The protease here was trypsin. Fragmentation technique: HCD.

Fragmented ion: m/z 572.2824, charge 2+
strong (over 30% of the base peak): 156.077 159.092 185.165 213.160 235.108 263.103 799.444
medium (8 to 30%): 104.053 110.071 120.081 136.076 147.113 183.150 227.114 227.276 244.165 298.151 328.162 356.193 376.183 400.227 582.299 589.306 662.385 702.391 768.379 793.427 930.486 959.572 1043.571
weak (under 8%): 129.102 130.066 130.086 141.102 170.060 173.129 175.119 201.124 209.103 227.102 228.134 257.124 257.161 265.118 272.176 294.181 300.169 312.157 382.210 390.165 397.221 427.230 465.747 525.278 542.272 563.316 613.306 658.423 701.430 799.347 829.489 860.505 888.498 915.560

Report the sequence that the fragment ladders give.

Precursor m/z = 572.2824, charge = 2+, neutral mass = 1142.550 Da.

Take water plus a proton (19.018) as the start and read the y series from the C-terminus:
y1 156.077: +137.059 = H
y2 227.114: +71.037 = A
y3 298.151: +71.037 = A
y4 397.221: +99.070 = V
y? 525.278: +128.057 = possibly Q, or A + G
y? 582.299: +57.021 = G
y? 768.379: +186.080 = W
From the last y ion to the intact peptide (MH+): 375.18 = unidentified residues

Series: b; read from: N-terminus; start: a proton (1.007):
b2 263.103: +262.096 = possibly D + F, or M + M
b3 376.183: +113.080 = L/I

Together the steps give {262.096}LWG{128.057}VAAH, with each open stretch written as its mass. I and L are not distinguished.

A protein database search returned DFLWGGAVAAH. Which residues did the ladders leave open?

DF accounts for the 262.096 gap (calc. 262.095).
GA accounts for the 128.057 gap (calc. 128.059).
Its calculated mass is 1142.551 Da, and the precursor gives 1142.550.

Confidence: confident
Fragment matches:
ion	m/z
y1	156.077
y2	227.114
y3	298.151
y4	397.221
y6	525.278
y7	582.299
y8	768.379
b2	263.103
b3	376.183
y2-H2O	209.103
a2	235.108
int(GAV)	228.134
int(LW-CO)	272.176
int(LW)	300.169
immonium H	110.071
immonium F	120.081
immonium W	159.092